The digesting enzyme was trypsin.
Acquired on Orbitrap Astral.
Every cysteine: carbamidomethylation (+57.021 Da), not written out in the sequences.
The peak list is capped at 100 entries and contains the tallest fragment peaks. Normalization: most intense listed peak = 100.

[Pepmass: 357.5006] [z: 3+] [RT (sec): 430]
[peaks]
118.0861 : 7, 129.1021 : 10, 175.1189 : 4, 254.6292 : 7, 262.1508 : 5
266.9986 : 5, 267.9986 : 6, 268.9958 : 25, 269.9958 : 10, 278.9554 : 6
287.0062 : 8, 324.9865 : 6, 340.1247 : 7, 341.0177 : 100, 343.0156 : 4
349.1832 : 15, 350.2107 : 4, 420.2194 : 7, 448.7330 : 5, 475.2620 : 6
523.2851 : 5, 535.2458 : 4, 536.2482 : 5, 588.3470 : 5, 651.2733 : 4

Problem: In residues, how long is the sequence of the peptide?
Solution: It contains 10 residues.

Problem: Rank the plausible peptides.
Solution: SDHPVDASSR
Confidence: 0.99

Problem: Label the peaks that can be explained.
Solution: {"349.1832": "y3", "420.2194": "y4", "340.1247": "b3", "536.2482": "b5", "262.1508": "y2", "175.1189": "y1", "535.2458": "y5", "651.2733": "b6"}

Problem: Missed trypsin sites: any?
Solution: None.

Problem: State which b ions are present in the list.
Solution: b3, b5 and b6.

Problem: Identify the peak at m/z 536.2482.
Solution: It is b5 at m/z 536.2482: the first 5 residues (SDHPV), charge 1+.

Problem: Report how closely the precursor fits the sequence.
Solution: The theoretical m/z is 357.5002, which gives an error of +1.0 ppm.